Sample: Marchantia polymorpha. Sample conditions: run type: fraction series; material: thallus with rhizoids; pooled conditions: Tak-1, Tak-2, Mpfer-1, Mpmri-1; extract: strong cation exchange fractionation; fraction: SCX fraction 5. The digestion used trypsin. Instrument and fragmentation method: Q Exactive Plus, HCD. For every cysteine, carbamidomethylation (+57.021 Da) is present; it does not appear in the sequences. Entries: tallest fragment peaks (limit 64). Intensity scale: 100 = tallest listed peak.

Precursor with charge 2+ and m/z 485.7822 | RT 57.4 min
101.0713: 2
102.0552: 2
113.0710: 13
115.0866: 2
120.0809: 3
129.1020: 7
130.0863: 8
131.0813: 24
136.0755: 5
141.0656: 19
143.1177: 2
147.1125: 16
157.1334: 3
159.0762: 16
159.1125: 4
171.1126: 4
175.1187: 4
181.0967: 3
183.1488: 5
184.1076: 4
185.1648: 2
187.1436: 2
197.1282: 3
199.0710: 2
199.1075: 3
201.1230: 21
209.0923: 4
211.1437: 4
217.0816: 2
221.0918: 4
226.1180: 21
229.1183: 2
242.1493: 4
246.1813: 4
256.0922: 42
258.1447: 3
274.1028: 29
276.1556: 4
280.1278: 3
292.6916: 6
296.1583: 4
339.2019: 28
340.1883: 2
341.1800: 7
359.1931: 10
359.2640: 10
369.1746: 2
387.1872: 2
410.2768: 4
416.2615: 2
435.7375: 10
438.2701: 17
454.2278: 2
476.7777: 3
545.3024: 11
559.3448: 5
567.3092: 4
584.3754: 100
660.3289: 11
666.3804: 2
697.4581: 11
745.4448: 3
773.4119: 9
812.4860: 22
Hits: {"GTDIPQLVK": "very strong"}
PTMs: none
Formula: C43H75N11O14
Calculated monoisotopic mass: 969.5495 Da
Error: +0.4 ppm
Bond coverage: 6 of 8
Precursor neutral mass: 969.550 Da
Order not fixed by the main ion series: G1-T2, P5-Q6
Identified fragments: 584.3754 = y5 | 256.0922 = b3-H2O | 274.1028 = b3 | 339.2019 = int. IPQ | 131.0813 = a2 | 812.4860 = y7 | 226.1180 = int. PQ | 201.1230 = int. DI-CO | 141.0656 = b2-H2O | 438.2701 = int. PQLV | 147.1125 = y1 | 159.0762 = b2 | 697.4581 = y6 | 359.2640 = y3 | 359.1931 = a4 | 130.0863 = y1-NH3 | 129.1020 = y1-H2O | 292.6916 = y5++ | 183.1488 = int. IP-CO | 246.1813 = y2 | 242.1493 = int. QL | 211.1437 = int. IP | 476.7777 = parent-H2O++ | 101.0713 = imm Q | 454.2278 = int. DIPQ | 229.1183 = int. DI | 369.1746 = b4-H2O | 217.0816 = int. TD | 387.1872 = b4 | 199.0710 = int. TD-H2O